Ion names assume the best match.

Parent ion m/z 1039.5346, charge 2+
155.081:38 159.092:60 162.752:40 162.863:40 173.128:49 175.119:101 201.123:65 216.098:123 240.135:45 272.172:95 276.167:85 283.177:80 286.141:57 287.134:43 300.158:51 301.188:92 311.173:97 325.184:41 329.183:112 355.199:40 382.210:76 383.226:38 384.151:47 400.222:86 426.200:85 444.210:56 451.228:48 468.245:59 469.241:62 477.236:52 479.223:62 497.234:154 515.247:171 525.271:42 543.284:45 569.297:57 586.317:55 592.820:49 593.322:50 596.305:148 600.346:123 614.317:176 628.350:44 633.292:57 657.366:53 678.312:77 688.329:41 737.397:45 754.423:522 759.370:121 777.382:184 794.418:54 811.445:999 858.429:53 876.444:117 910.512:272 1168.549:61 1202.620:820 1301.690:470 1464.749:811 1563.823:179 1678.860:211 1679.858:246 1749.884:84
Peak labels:
ion	m/z
y1 +R	175.119
y2 +T	276.167
y6	600.346
y7 +G	657.366
y8 +P	754.423
y9 +G	811.445
y10 +V	910.512
y12 +YE	1202.620
y13 +V	1301.690
y14 +Y	1464.749
y15 +V	1563.823
y16 +D	1678.860
y17 +A	1749.884
b3 +AGS	216.098
b4 +L	329.183
b5 +A	400.222
b6 +D	515.247
b7 +V	614.317
b8 +Y	777.382
b9 +V	876.444
b11 +YE	1168.549
y8-NH3	737.397
y9-NH3	794.418
b4-H2O	311.173
b5-H2O	382.210
b6-H2O	497.234
b7-H2O	596.305
b8-H2O	759.370
b9-H2O	858.429
a4	301.188
a7	586.317
int GP	155.081
int SL-CO	173.128
int SL	201.123
int ADV	286.141
int LAD	300.158
int YVY	426.200
int DVYV	477.236
int VYVY	525.271
y16 M+1	1679.858
Leading candidate: AGSLADVYVYEVGPGPGGITR
Certainty: almost certain
PTMs: none
Error: +3.2 ppm
Matched intensity: 85%
Backbone bonds with an ion: 14 of 20
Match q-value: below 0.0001
From protein: Dimethyladenosine transferase 1, mitochondrial (Tfb1m, Q8JZM0)
Measured neutral mass: 2077.055 Da

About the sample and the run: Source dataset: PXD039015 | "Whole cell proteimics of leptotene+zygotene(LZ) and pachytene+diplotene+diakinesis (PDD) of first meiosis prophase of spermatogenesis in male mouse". The specimen is from Mus musculus. The enzyme used for digestion was trypsin. Fragmentation: HCD; instrument: Q Exactive Plus.